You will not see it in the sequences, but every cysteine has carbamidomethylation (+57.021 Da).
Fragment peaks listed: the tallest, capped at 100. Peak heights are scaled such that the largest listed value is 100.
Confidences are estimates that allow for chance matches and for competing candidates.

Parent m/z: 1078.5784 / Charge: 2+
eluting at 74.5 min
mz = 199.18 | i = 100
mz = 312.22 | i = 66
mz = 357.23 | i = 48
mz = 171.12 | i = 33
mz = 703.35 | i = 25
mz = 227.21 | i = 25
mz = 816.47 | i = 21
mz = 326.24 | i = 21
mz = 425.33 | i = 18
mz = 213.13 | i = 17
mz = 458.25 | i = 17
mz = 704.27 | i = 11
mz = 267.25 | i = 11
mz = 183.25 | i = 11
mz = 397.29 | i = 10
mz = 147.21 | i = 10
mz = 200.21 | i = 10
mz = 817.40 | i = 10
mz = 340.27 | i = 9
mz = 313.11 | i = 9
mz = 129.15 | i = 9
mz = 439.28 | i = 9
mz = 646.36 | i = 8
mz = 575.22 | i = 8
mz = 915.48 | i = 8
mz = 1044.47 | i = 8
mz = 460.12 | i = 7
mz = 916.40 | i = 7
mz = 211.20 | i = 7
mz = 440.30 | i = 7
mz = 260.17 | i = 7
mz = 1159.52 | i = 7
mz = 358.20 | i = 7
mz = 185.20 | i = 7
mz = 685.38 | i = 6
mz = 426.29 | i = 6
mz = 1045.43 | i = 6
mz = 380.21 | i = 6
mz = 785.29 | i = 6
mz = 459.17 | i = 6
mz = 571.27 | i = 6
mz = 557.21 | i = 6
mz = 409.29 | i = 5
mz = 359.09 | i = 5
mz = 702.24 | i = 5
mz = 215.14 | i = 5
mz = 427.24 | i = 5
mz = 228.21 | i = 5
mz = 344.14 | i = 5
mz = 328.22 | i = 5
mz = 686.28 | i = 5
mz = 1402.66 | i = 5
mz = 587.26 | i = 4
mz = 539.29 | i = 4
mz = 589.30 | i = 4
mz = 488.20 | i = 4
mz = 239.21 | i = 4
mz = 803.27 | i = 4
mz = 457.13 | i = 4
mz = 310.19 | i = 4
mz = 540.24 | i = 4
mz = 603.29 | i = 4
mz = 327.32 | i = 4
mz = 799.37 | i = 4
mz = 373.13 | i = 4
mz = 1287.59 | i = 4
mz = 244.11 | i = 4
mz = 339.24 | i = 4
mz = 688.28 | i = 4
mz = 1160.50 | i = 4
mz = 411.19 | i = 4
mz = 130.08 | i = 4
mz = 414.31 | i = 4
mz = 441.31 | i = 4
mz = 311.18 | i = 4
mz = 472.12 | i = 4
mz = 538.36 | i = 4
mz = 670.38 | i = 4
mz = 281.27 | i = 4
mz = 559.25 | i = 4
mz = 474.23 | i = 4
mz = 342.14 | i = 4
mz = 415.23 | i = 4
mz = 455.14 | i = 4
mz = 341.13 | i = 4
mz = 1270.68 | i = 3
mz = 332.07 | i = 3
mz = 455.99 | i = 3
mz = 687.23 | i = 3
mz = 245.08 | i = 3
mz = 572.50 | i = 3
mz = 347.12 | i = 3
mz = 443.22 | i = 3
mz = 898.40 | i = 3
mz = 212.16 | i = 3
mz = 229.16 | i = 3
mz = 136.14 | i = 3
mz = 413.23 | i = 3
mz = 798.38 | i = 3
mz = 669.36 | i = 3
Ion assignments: [(129.15, "y1-H2O"), (147.21, "y1"), (171.12, "a2"), (199.18, "b2"), (260.17, "y2"), (312.22, "b3"), (339.24, "y3-H2O"), (340.27, "y3-NH3"), (357.23, "y3"), (358.20, "y3 isotope"), (397.29, "a4"), (425.33, "b4"), (426.29, "b4 isotope"), (458.25, "y4"), (459.17, "y4 isotope"), (538.36, "b5"), (589.30, "y5"), (646.36, "y6"), (685.38, "y7-H2O"), (703.35, "y7"), (704.27, "y7 isotope"), (816.47, "y8"), (817.40, "y8 isotope"), (915.48, "y9"), (1159.52, "y11"), (1160.50, "y11 isotope"), (1270.68, "y12-NH3"), (1287.59, "y12"), (1402.66, "y13")]
Sequence: VVLLLTDDQDEVLGGMTPLK (prob. 99%)
PTMs: none
Elemental formula: C95H162N22O32S
Calculated monoisotopic mass: 2155.1446 Da
Error: -1.1 ppm
Explained intensity: 54%
Bonds covered: 16 of 19
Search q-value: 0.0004
Protein: N-acetylglucosamine-6-sulfatase (GNS, P15586)
Residues: 49-68
Specificity: one end was not made by the enzyme
Stretches of unproven order: T6-D7, D10-E11

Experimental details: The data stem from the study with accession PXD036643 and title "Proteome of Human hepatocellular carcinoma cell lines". Species of origin: Homo sapiens. The sample: run type: fraction series; strain: HCCLM3; material: cultured cells; health: hepatocellular carcinoma; medium: DMEM with 10% fetal bovine serum; extract: whole-cell lysate tryptic peptides, high-pH reversed-phase fractionated; fraction: 5. Enzymatic digestion was performed using trypsin. MS instrument: Q Exactive HF | fragmentation: HCD. Fragment m/z values are accurate only to about 0.5.